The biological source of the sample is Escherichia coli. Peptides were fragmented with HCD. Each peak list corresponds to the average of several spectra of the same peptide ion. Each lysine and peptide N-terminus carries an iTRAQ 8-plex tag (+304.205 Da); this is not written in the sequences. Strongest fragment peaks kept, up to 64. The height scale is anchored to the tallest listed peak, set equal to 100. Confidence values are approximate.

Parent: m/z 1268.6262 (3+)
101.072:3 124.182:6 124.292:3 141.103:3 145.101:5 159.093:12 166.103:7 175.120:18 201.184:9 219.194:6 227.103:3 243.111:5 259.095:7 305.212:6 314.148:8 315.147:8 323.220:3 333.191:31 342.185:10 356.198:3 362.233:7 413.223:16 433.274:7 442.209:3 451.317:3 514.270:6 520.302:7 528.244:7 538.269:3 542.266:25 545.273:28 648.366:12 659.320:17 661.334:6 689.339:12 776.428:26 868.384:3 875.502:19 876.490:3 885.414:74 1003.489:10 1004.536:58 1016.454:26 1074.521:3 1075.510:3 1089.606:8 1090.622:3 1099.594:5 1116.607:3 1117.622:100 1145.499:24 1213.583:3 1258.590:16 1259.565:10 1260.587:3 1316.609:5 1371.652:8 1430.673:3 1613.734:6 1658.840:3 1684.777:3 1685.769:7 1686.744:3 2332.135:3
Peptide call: GASQQVELPPFAEFWQANQLIEMPENPDSAR (99%)
Elemental formula: C162[13C]7H255N44[15N]O53S
Calculated mass: 3802.8568 Da
Residues whose order the peaks leave open: P9-Q19, P24-E25, P27-D28, S29-A30
Peaks accounted for: immonium Q at 101.072; immonium W at 159.093; y1 at 175.120; int(PE) at 227.103; int(NQ) at 243.111; cleaved tag at 305.212; int(QAN) at 314.148; int(WQ) at 315.147; y3 at 333.191; int(PPF) at 342.185; int(QQV) at 356.198; b1 at 362.233; int(PPFA) at 413.223; b2 at 433.274; int(QANQ) at 442.209; b3 at 520.302; y5-NH3 at 528.244; int(PPFAE) at 542.266; y5 at 545.273; b4 at 648.366; y6 at 659.320; int(PPFAEF) at 689.339; b5 at 776.428; y8-NH3 at 868.384; b6 at 875.502; y8 at 885.414; b7 at 1004.536; y9 at 1016.454; b8-H2O at 1099.594; b8 at 1117.622; y10 at 1145.499; y11 at 1258.590; y12 at 1371.652